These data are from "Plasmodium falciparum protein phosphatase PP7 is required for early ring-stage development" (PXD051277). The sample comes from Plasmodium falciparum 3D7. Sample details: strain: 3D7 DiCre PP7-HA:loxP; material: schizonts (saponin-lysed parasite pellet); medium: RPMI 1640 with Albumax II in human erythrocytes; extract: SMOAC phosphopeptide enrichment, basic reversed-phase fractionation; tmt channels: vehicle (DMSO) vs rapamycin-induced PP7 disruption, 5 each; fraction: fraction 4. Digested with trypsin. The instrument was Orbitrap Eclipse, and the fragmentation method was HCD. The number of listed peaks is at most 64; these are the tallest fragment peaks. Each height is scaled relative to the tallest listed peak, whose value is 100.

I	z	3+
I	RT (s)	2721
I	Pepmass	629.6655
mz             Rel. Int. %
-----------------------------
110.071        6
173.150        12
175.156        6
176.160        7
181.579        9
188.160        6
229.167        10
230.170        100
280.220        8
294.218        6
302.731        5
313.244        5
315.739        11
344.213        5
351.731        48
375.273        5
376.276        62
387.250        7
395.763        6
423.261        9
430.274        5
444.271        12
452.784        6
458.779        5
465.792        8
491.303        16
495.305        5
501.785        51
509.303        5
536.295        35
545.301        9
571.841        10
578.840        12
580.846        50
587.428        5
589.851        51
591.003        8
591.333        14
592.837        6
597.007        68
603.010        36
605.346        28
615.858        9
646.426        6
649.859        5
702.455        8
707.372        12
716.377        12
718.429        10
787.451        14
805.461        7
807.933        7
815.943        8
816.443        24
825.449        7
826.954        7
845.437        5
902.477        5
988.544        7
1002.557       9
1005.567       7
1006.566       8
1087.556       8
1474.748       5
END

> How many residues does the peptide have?
A total of 10 residues.

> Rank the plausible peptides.
[+229.1629]-K[+229.1629]DANDS[+79.9663]INDK[+229.1629] - 0.99

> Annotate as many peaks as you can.
whole tag (230.17), prec-H3PO4+++ (597.01), y1 (376.28), b5++ (501.79), b2++ (351.73), b6-H3PO4++ (536.30), y3 (605.35), y2 (491.30), y5-H3PO4 (787.45), b4++ (444.27), b9-H3PO4++ (707.37), y4 (718.43), b5 (1002.56), b2 (702.46), y8-H3PO4 (1087.56), b3++ (387.25), b7-H3PO4++ (592.84), b1++ (294.22), b8-H3PO4++ (649.86), y6-H3PO4 (902.48), b1 (587.43)

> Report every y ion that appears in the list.
y1, y2, y3 and y4.